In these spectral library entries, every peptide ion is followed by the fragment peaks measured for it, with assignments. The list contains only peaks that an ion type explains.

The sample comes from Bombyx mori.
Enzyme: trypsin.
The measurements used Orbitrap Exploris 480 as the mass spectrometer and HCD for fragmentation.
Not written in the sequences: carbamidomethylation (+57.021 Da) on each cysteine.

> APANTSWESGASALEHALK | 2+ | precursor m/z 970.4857
1771.881 | 23 <y17>
1700.831 | 18 <y16>
1586.792 | 36 <y15>
1485.742 | 76 <y14>
1398.714 | 68 <y13>
1212.629 | 81 <y12>
1083.588 | 100 <y11>
996.556 | 49 <y10>
961.970 | 33 <prec-NH3++>
961.486 | 20 <prec-H2O++>
934.967 | 23 <y18++>
868.498 | 32 <y8>
597.342 | 29 <y5>
524.251 | 22 <b6-H2O>
468.298 | 58 <y4>
455.230 | 27 <b5>
384.190 | 28 <internal-PANT>
354.180 | 38 <b4>
331.237 | 29 <y3>
283.142 | 55 <internal-PAN>
240.135 | 28 <b3>
222.126 | 18 <b3-H2O>
216.099 | 20 <internal-NT>
209.105 | 18 <internal-HA>
169.098 | 64 <b2>
How sure: 99%

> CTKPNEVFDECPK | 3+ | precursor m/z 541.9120
795.341 | 100 <y6>
730.324 | 49 <b6>
648.270 | 57 <y5>
533.243 | 41 <y4>
404.198 | 26 <y3>
341.147 | 21 <internal-PNE>
262.087 | 16 <b2>
244.167 | 92 <y2>
226.157 | 17 <y2-H2O>
How sure: 99%

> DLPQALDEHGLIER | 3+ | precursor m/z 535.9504
1152.616 | 16 <y10>
1081.575 | 11 <y9>
968.486 | 20 <y8>
853.469 | 14 <y7>
724.415 | 18 <y6>
689.363 | 6 <y12++>
632.328 | 16 <y11-NH3++>
631.832 | 6 <y11-H2O++>
587.355 | 50 <y5>
576.810 | 7 <y10++>
530.337 | 6 <y4>
525.264 | 8 <b5>
417.249 | 7 <y3>
362.712 | 9 <y6++>
304.165 | 7 <y2>
297.157 | 16 <internal-PQA>
229.121 | 9 <b2>
226.121 | 38 <internal-PQ>
201.125 | 100 <a2>
198.125 | 16 <internal-PQ-CO>
175.120 | 31 <y1>
158.094 | 10 <y1-NH3>
How sure: 99%

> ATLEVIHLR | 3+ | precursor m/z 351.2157
766.463 | 99 <y6>
637.418 | 100 <y5>
538.350 | 95 <y4>
425.265 | 78 <y3>
374.730 | 16 <y6-H2O++>
344.187 | 20 <internal-TLE>
288.206 | 40 <y2>
213.136 | 21 <y3++>
175.120 | 82 <y1>
173.093 | 29 <b2>
145.098 | 61 <a2>
110.072 | 28 <imm. H>
How sure: 99%